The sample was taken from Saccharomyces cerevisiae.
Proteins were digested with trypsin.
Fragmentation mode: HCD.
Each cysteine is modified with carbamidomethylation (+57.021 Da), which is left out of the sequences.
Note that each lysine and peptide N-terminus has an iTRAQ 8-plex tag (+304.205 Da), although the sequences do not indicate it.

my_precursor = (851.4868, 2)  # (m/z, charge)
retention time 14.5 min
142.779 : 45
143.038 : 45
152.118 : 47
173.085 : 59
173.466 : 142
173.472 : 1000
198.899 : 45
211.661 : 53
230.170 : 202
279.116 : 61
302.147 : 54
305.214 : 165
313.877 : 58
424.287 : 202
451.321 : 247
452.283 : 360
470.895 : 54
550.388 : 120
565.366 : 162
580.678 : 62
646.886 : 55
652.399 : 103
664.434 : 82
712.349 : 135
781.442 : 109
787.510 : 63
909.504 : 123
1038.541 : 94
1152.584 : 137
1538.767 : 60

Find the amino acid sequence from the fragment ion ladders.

A precursor at m/z 851.4868 with charge 2+ means a neutral mass of 1700.959 Da.

y ions, from the C-terminus, starting at water plus a proton (19.018):
y1 451.321: +432.303 = K(+304.21)
y2 550.388: +99.067 = V
y3 664.434: +114.046 = N
From the final y ion to the full peptide (MH+): 1037.53 = an unassigned stretch

b fragments, read from the N-terminus, starting with one proton (1.007):
b1 452.283: +451.276 = F with the terminal +304.21
b2 565.366: +113.083 = L/I
b3 652.399: +87.033 = S
b4 781.442: +129.043 = E
b5 909.504: +128.062 = Q
b6 1038.541: +129.037 = E
b7 1152.584: +114.043 = N
The gap from the last b ion to the whole peptide (MH+, less water) is 531.37, which corresponds to perhaps K(+304.21) + V (order unknown)

The matching sequence is FISEQENVK, which has a calculated mass of 1700.956 Da. The ladders do not distinguish L from I.

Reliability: 0.99
Fragment matches: y1 451.321 | y2 550.388 | y3 664.434 | b1 452.283 | b2 565.366 | b3 652.399 | b4 781.442 | b5 909.504 | b6 1038.541 | b7 1152.584 | a1 424.287 | whole tag 305.214